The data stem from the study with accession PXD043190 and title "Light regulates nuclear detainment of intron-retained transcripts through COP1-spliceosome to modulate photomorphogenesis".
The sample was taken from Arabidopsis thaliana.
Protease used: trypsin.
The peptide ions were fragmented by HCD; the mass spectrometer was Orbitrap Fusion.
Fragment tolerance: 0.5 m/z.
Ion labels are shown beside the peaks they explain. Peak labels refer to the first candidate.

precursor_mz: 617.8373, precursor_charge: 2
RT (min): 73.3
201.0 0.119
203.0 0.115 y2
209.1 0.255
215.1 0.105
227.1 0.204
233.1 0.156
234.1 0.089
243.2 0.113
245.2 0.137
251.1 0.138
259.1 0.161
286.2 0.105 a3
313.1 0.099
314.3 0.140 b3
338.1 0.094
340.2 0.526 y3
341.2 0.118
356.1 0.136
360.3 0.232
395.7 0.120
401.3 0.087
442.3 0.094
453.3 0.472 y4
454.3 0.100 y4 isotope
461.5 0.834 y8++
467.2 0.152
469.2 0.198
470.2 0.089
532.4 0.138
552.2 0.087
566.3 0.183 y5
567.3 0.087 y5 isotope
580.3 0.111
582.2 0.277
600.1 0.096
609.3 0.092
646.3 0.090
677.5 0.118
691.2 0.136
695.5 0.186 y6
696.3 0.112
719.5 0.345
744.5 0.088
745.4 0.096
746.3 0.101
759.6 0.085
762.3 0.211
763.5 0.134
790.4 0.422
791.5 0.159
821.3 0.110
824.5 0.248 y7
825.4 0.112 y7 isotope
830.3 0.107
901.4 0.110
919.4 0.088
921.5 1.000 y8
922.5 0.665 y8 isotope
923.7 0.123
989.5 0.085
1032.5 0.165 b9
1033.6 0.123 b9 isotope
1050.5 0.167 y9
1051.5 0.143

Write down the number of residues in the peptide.
Residues: 11.

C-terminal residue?
Leucine or isoleucine, L/I.

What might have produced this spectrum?
AIEPEEILHAL (secure, 99%)

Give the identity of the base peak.
The ion y8 gives the peak at m/z 921.5; it corresponds to the last 8 residues (PEEILHAL), charge 1+.

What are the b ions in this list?
b3 and b9.

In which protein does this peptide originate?
Similarity to chromosome condensation protein (Q9FHQ7), residues 589 to 599; the same sequence is also encoded elsewhere (other genes: 6).

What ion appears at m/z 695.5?
m/z 695.5 represents y6, namely the last 6 residues (EILHAL), charge 1+.